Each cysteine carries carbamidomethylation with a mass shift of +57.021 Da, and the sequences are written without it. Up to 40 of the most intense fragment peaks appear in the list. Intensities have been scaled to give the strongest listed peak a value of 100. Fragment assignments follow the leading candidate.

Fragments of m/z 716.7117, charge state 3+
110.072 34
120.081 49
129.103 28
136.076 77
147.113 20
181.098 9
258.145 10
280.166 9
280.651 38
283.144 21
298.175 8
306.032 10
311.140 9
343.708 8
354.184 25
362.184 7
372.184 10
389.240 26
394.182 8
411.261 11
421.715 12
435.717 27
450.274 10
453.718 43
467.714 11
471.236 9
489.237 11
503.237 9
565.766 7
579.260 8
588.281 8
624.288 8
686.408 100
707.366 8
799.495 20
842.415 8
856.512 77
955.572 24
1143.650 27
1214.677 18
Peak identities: 110.072 is immonium H; 120.081 is immonium F; 129.103 is y(1)-H2O; 136.076 is immonium Y; 147.113 is y(1); 258.145 is y(2)-H2O; 280.166 is PTV-H2O internal; 283.144 is FY-CO internal; 298.175 is PTV internal; 311.140 is FY internal; 343.708 is y(6)²⁺; 389.240 is y(3); 411.261 is LPTV internal; 467.714 is b(8)²⁺; 503.237 is b(9)²⁺; 624.288 is b(6); 686.408 is y(6); 707.366 is b(7)-CH4SO; 799.495 is y(7); 856.512 is y(8); 955.572 is y(9); 1143.650 is y(11); 1214.677 is y(12)
Possible sequences: {"HKGGPM[+15.9949]FYASTVGLPTVLEK": "90%"}
Modified residues: oxidation on M6
Formula: C98H154N24O28S
Mass error: +2.2 ppm
Explained intensity: 71%
Backbone bonds with an ion: 9 of 19
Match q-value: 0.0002
Protein match: Peroxisomal bifunctional enzyme (EHHADH, Q08426)
Location: 659-678
Precursor neutral mass: 2147.113 Da
Residues whose order the peaks leave open: H1-M6, F7-Y8, S10-T11, P15-V17, L18-E19

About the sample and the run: Sample origin: Homo sapiens. Sample details: run type: fraction series; material: kidney cortex biopsy, pooled; fraction: gel slice 09. The digesting enzyme was trypsin. The measurements were made on Q Exactive HF.